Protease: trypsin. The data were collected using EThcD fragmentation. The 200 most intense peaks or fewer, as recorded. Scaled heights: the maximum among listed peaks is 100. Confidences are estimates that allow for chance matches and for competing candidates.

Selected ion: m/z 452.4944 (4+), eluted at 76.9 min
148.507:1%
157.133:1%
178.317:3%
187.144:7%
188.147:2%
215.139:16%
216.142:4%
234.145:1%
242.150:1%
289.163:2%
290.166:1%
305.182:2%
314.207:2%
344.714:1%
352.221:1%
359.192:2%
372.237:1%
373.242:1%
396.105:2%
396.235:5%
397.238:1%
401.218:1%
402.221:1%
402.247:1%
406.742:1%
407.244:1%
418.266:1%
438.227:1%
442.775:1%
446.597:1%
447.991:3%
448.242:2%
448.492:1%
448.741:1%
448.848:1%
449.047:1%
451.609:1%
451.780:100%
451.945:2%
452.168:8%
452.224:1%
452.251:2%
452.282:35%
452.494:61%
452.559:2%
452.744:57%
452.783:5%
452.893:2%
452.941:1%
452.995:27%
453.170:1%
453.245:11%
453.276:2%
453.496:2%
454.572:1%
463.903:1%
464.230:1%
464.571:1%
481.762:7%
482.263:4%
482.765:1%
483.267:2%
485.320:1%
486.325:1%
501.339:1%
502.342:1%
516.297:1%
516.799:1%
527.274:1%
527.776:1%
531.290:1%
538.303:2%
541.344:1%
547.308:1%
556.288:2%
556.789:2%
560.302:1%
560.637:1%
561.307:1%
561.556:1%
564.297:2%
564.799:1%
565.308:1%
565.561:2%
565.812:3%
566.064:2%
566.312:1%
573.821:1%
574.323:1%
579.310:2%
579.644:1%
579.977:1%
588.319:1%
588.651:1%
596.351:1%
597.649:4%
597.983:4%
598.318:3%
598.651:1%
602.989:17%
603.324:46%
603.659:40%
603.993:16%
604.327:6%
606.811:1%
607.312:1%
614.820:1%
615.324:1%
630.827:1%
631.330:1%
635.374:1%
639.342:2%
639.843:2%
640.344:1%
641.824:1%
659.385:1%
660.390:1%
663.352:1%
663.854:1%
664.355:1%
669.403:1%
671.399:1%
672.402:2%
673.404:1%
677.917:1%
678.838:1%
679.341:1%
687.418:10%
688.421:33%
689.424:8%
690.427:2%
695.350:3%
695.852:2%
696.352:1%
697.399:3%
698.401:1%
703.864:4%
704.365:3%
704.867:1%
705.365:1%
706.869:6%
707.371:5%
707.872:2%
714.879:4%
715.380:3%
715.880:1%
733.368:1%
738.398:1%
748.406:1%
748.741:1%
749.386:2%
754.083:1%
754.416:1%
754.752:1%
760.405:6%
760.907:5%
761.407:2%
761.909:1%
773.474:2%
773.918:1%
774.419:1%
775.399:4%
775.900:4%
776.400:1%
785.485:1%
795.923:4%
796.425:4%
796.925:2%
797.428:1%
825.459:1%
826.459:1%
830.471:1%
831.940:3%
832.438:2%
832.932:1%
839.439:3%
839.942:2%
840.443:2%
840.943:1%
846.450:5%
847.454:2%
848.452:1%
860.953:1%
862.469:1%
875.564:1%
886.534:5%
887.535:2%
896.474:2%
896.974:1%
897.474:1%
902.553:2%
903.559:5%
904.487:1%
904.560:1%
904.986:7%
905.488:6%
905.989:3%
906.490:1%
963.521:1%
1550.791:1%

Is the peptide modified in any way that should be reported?
No modification to report.

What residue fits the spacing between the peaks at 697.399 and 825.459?
The gap comes to 128.060. The residue that fits is glutamine (Q), residue mass 128.059.

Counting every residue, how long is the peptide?
Length: 17 residues.

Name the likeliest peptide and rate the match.
AGLHSLTQHLAMELASK
Probability: 0.99

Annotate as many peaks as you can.
LT-28 internal (187.14), LT-28 internal M+1 (188.15), LT internal (215.14), LT internal M+1 (216.14), y2 (234.15), b3 (242.15), z3 (289.16), z3 M+1 (290.17), y3 (305.18), c4 (396.24), c4 M+1 (397.24), z4 (402.25), y4 (418.27), p-18(4+) (447.99), p-18(4+) M+1 (448.24), p-18(4+) M+2 (448.49), p-18(4+) M+3 (448.74), p(4+) (452.49), p(4+) M+1 (452.74), b13(3+) (463.90), c9(2+) (481.76), c9(2+) M+1 (482.26), c9(2+) M+2 (482.77), z5 (531.29), c10(2+) (538.30), y5 (547.31), z10(2+) (556.29), z10(2+) M+1 (556.79), y15(3+) (560.30), y15(3+) M+1 (560.64), y10(2+) (564.30), y10(2+) M+1 (564.80), b11(2+) (565.31), c11(2+) (573.82), c11(2+) M+1 (574.32), y16(3+) (579.31), y16(3+) M+1 (579.64), y16(3+) M+2 (579.98), p(3+) (602.99), z11(2+) (606.81), z11(2+) M+1 (607.31), y11(2+) (614.82), y11(2+) M+1 (615.32), b12(2+) (630.83), b12(2+) M+1 (631.33), c12(2+) (639.34), c12(2+) M+1 (639.84), c12(2+) M+2 (640.34), z12(2+) (663.35), z12(2+) M+1 (663.85), z12(2+) M+2 (664.36), b13(2+) (695.35), b13(2+) M+1 (695.85), b13(2+) M+2 (696.35), c7 (697.40), c7 M+1 (698.40), c13(2+) (703.86), c13(2+) M+1 (704.37), c13(2+) M+2 (704.87), c13(2+) M+3 (705.37), z13(2+) (706.87), z13(2+) M+1 (707.37), z13(2+) M+2 (707.87), y13(2+) (714.88), y13(2+) M+1 (715.38), y13(2+) M+2 (715.88), z7 (733.37), y7 (749.39), c14(2+) (760.41), c14(2+) M+1 (760.91), c14(2+) M+2 (761.41), c14(2+) M+3 (761.91), z14(2+) (775.40), z14(2+) M+1 (775.90), z14(2+) M+2 (776.40), c15(2+) (795.92), c15(2+) M+1 (796.43), c15(2+) M+2 (796.93), c15(2+) M+3 (797.43), c8 (825.46), c8 M+1 (826.46), z15(2+) (831.94), z15(2+) M+1 (832.44), c16(2+) (839.44), c16(2+) M+1 (839.94), c16(2+) M+2 (840.44), c16(2+) M+3 (840.94), z8 (846.45), z8+1 (847.45), z8+1 M+1 (848.45), y8 (862.47), z14+1 (1550.79)

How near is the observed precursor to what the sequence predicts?
From the calculated m/z, 452.4937, an error of +1.5 ppm follows.

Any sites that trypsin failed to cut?
Missed cleavages: none.

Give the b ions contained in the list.
b3, b11, b12 and b13.

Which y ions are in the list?
y2, y3, y4, y5, y7, y8, y10, y11, y13, y15 and y16.